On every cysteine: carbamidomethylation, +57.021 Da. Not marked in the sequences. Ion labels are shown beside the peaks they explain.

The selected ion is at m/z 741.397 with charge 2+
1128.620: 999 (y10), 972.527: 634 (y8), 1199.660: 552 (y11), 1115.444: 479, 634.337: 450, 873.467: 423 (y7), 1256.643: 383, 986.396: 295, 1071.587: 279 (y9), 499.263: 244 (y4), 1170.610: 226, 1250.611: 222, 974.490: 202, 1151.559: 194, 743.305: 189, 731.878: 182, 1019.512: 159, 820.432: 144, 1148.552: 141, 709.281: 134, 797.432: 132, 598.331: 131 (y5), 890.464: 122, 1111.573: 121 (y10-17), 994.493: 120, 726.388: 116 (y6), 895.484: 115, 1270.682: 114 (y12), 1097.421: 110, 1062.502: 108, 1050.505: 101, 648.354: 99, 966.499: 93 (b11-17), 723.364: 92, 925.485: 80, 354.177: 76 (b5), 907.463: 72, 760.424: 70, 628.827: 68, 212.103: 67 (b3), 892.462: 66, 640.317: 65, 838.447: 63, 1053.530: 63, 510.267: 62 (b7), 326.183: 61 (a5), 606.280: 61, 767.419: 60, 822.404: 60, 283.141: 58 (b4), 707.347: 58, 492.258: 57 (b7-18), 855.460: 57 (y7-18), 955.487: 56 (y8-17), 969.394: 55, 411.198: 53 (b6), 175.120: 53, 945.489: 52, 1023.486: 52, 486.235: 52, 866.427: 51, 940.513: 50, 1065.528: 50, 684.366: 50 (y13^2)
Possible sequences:
1. GGPAAGVVFQVHQSK 99%
Chemical formula: C66H104N20O19 | Intensity explained: 43% | Bonds covered: 10 of 14 | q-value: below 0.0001 | Neutral mass: 1480.779 Da

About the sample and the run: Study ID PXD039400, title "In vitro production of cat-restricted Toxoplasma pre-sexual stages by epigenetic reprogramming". Species in the dataset: Homo sapiens and Toxoplasma gondii RH. Recorded for this sample: strain: RH AP2XII-1 mAID / AP2XI-2 mAID; material: infected human foreskin fibroblast cells; genotype: AP2XII-1 and AP2XI-2 conditional double knockdown (auxin-inducible degron); treatment: indole-3-acetic acid (AP2 depletion); time: 48 h; medium: DMEM with 10% fetal bovine serum. Cleavage enzyme: trypsin. The instrument was Q Exactive HF.